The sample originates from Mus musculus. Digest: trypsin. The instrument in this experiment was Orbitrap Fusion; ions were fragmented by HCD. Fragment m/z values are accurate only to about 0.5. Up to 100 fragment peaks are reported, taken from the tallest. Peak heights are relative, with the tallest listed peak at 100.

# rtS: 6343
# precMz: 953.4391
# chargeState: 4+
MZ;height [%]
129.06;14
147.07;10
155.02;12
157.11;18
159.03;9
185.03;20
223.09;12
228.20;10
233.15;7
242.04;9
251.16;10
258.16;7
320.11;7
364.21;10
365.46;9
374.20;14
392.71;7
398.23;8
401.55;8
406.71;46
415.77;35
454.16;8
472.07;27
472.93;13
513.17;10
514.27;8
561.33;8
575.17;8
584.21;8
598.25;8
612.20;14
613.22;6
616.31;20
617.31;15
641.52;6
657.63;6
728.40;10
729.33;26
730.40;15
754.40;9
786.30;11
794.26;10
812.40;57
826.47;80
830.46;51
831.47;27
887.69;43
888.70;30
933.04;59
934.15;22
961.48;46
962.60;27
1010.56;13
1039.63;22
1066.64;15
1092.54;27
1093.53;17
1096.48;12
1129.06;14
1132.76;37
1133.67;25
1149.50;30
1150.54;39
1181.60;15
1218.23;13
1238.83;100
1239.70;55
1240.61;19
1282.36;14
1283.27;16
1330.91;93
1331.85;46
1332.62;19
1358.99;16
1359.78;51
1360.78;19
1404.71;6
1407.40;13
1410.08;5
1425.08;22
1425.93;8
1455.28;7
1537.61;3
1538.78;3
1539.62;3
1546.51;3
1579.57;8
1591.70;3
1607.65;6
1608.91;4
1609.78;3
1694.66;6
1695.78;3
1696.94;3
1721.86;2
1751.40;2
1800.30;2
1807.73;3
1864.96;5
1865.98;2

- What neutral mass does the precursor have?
  3809.727 Da, where the mass equals 4 times (m/z − 1.00728).

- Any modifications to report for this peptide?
  No.

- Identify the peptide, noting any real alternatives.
  HLMSFLTMMGPSPDWNVGLSAEDLCTKECGWVQK (99%)

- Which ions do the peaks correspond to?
  * 812.40 = b(7)-H2O
* 830.46 = b(7)
* 961.48 = b(8)
* 415.77 = b(7)^2
* 1149.50 = b(10)
* 962.60 = b(8) iso1
* 831.47 = b(7) iso1
* 1092.54 = b(9)
* 729.33 = b(6)
* 616.31 = b(5)
* 1093.53 = b(9) iso1
* 1283.27 = y(23)^2
* 617.31 = y(5)
* 730.40 = b(6) iso1
* 1181.60 = y(10)
* 129.06 = y(1)-H2O
* 374.20 = y(3)
* 223.09 = a(2)
* 364.21 = b(3)-H2O
* 147.07 = y(1)
* 251.16 = b(2)
* 159.03 = W immonium
* 575.17 = b(10)^2
* 598.25 = b(5)-H2O
* 233.15 = b(2)-H2O
* 258.16 = y(2)-NH3
* 1539.62 = y(13) iso1
* 1538.78 = y(13)
* 1546.51 = b(28)^2
* 1591.70 = y(14)-H2O

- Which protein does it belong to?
  Spondin-1 (Spon1, Q8VCC9), residues 312 to 345; the same sequence is also encoded elsewhere (other genes: 1).

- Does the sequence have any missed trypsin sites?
  The missed-cleavage count is 1, with no cut after K27.